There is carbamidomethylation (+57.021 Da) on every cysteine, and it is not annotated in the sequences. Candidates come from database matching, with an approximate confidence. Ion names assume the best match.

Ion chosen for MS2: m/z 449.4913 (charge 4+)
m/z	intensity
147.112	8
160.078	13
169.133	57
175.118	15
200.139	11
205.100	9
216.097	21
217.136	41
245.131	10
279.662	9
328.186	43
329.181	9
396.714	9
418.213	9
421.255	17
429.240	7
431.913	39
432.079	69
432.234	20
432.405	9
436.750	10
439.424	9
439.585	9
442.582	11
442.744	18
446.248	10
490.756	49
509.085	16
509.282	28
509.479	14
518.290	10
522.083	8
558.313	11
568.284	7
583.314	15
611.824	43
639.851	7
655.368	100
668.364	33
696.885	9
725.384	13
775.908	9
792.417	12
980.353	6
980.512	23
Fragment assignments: y1 at 175.118, y3 at 421.255, y4 at 558.313, y4^2 at 279.662, y5 at 655.368, y5^2 at 328.186, y6 at 792.417, y6^2 at 396.714, y8 at 980.512, y8^2 at 490.756, y9^2 at 611.824, y10^2 at 668.364, y11^2 at 725.384, y12^2 at 775.908, b2 at 245.131, b7-H2O^2 at 442.744, a2 at 217.136, int. TN at 216.097, int. TNL at 329.181, int. K[GG]STH at 568.284
Assignment: LMTNLK[GG]STHPHFVR
Est. probability: 99%
Mods: a diglycine remnant of ubiquitin on K6; Formula: C79H127N25O21S; Calculated mass: 1793.9359 Da; Precursor mass error: +0.1 ppm; Intensity explained: 55%; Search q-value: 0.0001; Source protein: Myosin-4 (Myh4, Q5SX39); Precursor neutral mass: 1793.936 Da; Residues the ladder does not order: L1-M2, S7-T8, F12-V13

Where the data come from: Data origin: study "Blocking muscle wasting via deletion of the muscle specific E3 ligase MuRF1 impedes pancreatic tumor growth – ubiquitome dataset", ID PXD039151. Sample origin: Mus musculus. Conditions of this sample: material: tibialis anterior muscle (pooled); extract: diGly (K-ε-GG) ubiquitin remnant peptide enrichment. Protein cleavage by trypsin. MS2 spectra: HCD, acquired on Orbitrap Fusion Lumos.